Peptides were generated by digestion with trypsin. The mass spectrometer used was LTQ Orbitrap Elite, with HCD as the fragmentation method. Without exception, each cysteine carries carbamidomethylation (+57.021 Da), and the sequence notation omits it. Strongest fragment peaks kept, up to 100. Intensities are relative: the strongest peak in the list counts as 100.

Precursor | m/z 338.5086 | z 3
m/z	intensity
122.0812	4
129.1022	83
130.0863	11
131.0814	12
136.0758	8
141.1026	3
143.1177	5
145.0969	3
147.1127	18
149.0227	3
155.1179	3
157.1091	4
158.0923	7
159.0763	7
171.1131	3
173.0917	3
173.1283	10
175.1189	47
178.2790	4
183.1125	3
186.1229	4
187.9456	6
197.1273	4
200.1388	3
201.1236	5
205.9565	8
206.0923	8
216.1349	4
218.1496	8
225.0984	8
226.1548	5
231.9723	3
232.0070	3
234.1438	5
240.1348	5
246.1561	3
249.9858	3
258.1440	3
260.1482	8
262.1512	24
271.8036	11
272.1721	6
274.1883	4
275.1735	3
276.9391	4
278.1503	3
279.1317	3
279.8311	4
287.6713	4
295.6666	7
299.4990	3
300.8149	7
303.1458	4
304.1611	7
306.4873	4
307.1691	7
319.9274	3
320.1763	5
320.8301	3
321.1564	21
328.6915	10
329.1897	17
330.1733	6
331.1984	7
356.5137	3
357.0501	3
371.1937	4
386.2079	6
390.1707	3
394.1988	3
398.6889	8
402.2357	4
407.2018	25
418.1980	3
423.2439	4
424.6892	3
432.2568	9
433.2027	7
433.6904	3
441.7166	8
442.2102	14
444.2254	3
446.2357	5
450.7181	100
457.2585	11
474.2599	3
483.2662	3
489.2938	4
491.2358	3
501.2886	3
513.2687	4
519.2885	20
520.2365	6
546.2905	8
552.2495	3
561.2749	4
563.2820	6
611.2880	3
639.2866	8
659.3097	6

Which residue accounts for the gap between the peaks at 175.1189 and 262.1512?
The separation is 87.0323, consistent with serine (S) at residue mass 87.0320.

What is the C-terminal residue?
Residue: arginine (R).

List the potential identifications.
LSHREESR, probable

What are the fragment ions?
175.1189 y1+ +R | 262.1512 y2+ +S | 520.2365 y4+ +EE | 407.2018 y6++ +HR | 271.8036 y6+++ | 450.7181 y7++ +S | 300.8149 y7+++ | 201.1236 b2+ +LS | 157.1091 y1-H2O+ | 158.0923 y1-NH3+ | 659.3097 y5-NH3+ | 398.6889 y6-NH3++ | 441.7166 y7-H2O++ | 183.1125 b2-H2O+ | 173.1283 a2+ | 552.2495 HREE internal